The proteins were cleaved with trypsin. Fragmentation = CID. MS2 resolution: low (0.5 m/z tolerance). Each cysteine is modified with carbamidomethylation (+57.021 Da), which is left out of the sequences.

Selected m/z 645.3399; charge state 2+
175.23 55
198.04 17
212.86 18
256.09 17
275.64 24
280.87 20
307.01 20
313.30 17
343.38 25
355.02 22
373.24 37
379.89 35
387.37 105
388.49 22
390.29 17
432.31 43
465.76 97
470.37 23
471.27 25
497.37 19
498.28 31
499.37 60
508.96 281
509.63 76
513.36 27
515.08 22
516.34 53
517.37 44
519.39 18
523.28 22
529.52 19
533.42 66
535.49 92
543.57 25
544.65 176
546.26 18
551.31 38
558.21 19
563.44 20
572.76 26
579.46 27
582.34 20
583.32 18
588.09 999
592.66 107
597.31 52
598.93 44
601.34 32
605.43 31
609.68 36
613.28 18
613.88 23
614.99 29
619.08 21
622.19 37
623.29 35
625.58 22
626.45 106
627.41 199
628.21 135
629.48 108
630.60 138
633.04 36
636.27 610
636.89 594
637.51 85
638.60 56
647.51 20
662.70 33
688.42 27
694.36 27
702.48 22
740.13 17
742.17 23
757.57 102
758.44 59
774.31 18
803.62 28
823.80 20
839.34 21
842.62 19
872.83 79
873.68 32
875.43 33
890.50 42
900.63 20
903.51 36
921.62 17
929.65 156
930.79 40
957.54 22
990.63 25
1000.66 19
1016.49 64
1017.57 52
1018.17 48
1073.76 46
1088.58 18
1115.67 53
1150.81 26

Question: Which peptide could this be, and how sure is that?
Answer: DSASGDKIELVR (confident)

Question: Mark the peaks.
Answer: 387.37 (y3+) | 516.34 (y4+) | 629.48 (y5+) | 757.57 (y6+) | 929.65 (y8+) | 465.76 (y8++) | 544.65 (y10++) | 588.09 (y11++) | 533.42 (b6+) | 903.51 (b9+) | 1016.49 (b10+) | 1115.67 (b11+) | 499.37 (y4-NH3+) | 535.49 (y10-H2O++) | 508.96 (y9++ or b10++) | 636.27 (prec-H2O++) | 388.49 (y3+ 13C) | 758.44 (y6+ 13C) | 930.79 (y8+ 13C) | 1017.57 (b10+ 13C)

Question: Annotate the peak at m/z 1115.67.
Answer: The peak at m/z 1115.67 comes from b11+, that is, the first 11 residues (DSASGDKIELV), charge 1+.

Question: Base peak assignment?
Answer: The peak at m/z 588.09 belongs to y11++, i.e. the last 11 residues (SASGDKIELVR), charge 2+.

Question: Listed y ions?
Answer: y3, y4, y5, y6, y8, y10 and y11.